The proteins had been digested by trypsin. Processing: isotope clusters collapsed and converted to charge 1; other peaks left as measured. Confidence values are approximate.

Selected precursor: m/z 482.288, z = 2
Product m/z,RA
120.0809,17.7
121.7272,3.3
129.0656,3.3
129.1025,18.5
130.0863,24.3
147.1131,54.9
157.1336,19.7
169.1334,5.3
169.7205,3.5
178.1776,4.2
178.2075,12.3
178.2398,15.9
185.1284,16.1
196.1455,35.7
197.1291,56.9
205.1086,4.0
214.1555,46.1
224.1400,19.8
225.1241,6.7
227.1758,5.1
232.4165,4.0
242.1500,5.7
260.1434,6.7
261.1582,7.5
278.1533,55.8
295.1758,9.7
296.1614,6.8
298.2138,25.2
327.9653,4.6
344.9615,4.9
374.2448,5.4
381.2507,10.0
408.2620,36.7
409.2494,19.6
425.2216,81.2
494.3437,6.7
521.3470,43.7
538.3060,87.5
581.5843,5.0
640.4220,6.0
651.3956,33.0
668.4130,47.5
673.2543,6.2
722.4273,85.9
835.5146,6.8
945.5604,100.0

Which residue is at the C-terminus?
K = lysine.

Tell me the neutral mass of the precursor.
Result 962.561 Da; calc: (m/z − 1.00728) × 2.

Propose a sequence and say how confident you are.
QLALIFMK - 99%

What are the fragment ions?
147.1131 is y1, 278.1533 is y2, 425.2216 is y3, 538.3060 is y4, 651.3956 is y5, 722.4273 is y6, 835.5146 is y7, 242.1500 is b2, 129.1025 is y1-H2O, 130.0863 is y1-NH3, 260.1434 is y2-H2O, 224.1400 is b2-H2O, 225.1241 is b2-NH3, 295.1758 is b3-H2O, 296.1614 is b3-NH3, 408.2620 is b4-H2O, 409.2494 is b4-NH3, 521.3470 is b5-H2O, 668.4130 is b6-H2O, 214.1555 is a2, 157.1336 is internal LA-CO, 185.1284 is internal LA, 227.1758 is internal LI, 261.1582 is internal IF, 298.2138 is internal LAL, 374.2448 is internal LIF, 120.0809 is immonium F

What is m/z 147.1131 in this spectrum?
For m/z 147.1131, the assignment is y1: the last residue (K), charge 1+.